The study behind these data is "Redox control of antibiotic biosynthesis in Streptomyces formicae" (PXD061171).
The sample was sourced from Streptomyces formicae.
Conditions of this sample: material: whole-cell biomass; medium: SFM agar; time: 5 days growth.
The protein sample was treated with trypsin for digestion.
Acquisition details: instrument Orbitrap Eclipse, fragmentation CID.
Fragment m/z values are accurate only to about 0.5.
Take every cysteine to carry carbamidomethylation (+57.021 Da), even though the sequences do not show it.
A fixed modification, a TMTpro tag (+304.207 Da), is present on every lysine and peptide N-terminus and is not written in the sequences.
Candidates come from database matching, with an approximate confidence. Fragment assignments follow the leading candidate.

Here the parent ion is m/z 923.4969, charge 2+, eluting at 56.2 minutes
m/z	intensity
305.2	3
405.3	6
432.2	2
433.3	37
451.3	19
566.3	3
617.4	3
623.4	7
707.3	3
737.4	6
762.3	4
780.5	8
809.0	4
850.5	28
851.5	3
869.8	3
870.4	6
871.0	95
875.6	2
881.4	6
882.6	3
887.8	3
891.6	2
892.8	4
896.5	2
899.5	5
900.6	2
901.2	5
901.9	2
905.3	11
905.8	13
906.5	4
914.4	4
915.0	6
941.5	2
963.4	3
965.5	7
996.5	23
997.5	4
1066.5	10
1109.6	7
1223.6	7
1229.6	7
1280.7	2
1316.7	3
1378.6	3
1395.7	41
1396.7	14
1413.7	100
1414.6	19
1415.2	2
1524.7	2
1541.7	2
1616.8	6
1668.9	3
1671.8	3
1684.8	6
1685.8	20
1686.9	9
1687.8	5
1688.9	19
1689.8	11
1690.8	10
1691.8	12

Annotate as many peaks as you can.
451.3  y1
566.3  y2
623.4  y3
737.4  y4
850.5  y5
965.5  y6
1066.5  y7
1229.6  y8
1316.7  y9
1413.7  y10
707.3  y10²⁺
433.3  b1
617.4  b3
780.5  b4
881.4  b5
996.5  b6
1109.6  b7
1223.6  b8
1280.7  b9
1395.7  b10
762.3  b4-H2O
1378.6  b10-NH3
405.3  a1
851.5  y5 iso1
882.6  b5 iso1
997.5  b6 iso1
1414.6  y10 iso1

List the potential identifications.
1. QPSYTDLNGDK - almost certain

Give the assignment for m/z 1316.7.
The annotation at m/z 1316.7 is y9, which stands for the last 9 residues (SYTDLNGDK), charge 1+.